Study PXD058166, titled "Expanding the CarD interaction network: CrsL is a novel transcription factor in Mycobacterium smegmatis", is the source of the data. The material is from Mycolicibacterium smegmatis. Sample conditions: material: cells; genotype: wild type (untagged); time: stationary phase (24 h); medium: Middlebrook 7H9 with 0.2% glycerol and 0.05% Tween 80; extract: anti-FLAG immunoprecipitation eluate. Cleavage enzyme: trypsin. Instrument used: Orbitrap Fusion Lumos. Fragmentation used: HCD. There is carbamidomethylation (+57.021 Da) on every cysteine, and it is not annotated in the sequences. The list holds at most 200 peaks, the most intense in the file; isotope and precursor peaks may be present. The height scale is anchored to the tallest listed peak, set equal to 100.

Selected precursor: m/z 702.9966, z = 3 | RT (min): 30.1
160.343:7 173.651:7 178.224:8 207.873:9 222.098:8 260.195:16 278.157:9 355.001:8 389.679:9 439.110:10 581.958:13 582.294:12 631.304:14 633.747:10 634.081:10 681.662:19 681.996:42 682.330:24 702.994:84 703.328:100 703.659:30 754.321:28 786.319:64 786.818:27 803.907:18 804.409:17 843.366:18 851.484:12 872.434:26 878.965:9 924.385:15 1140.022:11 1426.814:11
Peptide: SEM(ox)HANRPDSDSLDIYLK - 90%
Mods: oxidation on M3
Monoisotopic mass: 2105.9688 Da
Mass error: -0.4 ppm
Intensity explained: 74%
Backbone bonds with an ion: 5 of 17
Species: Mycolicibacterium smegmatis
Annotation: 260.195 (y2), 581.958 (y15+++), 582.294 (y15+++ 13C), 681.662 (precursor-CH4SO+++), 681.996 (precursor-CH4SO+++ 13C), 682.330 (precursor-CH4SO+++ 13C2), 702.994 (precursor+++), 703.328 (precursor+++ 13C), 703.659 (precursor+++ 13C2), 786.319 (b14++), 786.818 (b14++ 13C), 803.907 (y14++), 804.409 (y14++ 13C), 851.484 (y7), 872.434 (y15++), 924.385 (b16++)